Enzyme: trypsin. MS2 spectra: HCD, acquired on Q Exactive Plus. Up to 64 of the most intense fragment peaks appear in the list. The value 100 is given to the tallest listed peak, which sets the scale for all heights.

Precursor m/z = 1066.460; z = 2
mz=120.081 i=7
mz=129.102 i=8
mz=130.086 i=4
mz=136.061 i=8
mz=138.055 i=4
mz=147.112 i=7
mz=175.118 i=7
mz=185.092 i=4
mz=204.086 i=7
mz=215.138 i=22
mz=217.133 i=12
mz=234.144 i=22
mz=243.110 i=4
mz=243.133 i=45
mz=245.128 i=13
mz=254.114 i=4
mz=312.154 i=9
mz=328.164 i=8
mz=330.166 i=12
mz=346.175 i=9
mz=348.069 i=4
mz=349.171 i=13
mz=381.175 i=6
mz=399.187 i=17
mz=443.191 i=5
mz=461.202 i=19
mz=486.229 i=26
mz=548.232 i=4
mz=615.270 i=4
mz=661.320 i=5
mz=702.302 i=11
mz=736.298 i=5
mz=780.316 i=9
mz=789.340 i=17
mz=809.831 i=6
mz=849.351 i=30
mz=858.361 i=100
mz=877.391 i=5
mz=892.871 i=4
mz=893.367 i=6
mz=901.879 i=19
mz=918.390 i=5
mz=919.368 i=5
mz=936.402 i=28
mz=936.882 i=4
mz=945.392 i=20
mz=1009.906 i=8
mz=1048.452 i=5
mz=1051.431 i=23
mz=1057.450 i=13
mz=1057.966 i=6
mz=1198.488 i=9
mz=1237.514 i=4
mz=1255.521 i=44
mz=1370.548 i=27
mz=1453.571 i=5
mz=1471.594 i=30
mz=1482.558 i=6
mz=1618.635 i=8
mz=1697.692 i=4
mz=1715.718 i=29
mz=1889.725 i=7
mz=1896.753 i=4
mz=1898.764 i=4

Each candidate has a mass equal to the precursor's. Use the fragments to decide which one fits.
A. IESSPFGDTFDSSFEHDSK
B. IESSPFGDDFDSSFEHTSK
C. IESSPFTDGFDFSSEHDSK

Option: C; peptide: IESSPFTDGFDFSSEHDSK.

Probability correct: 99%
Explained peaks:
y1: 147.112
y2: 234.144
y3: 349.171
y4: 486.229
y5: 615.270
y6: 702.302
y7: 789.340
y8: 936.402
y9: 1051.431
y10: 1198.488
y11: 1255.521
y12: 1370.548
y13: 1471.594
y13++: 736.298
y14++: 809.831
y15: 1715.718
y15++: 858.361
y16++: 901.879
y17++: 945.392
y18++: 1009.906
b2: 243.133
b3: 330.166
b6: 661.320
b8: 877.391
b17: 1898.764
y1-H2O: 129.102
y1-NH3: 130.086
y8-H2O: 918.390
y8-NH3: 919.368
y11-H2O: 1237.514
y13-H2O: 1453.571
y15-H2O: 1697.692
y15-H2O++: 849.351
y16-H2O++: 892.871
y16-NH3++: 893.367
y17-NH3++: 936.882
b3-H2O: 312.154
b4-H2O: 399.187
a2: 215.138
parent-H2O++: 1057.450
int SP: 185.092
int PF-CO: 217.133
int PF: 245.128
int PFT-H2O: 328.164
int PFT: 346.175
int PFTD: 461.202
Imm-F: 120.081